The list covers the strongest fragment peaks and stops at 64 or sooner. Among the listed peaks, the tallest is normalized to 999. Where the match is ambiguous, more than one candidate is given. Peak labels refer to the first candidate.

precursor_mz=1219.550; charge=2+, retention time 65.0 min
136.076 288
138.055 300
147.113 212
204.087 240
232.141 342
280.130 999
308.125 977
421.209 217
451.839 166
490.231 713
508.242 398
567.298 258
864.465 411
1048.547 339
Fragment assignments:
y1 147.11
y4 567.30
y7 864.47
y9 1048.55
b2 308.13
b3 421.21
b4 508.24
b4-H2O 490.23
a2 280.13
immonium Y 136.08
Interpretation: (cam)-SYLSMVGSC(cam)C(cam)TSPSPTVC(cam)FLK
Confidence: 0.40
Alternatives: anything else, probability 0.60
Observed mass: 2437.085 Da

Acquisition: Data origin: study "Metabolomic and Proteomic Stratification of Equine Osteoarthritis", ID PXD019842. The specimen is from Equus caballus. Enzyme used for proteolysis: trypsin. Data acquired on Q Exactive.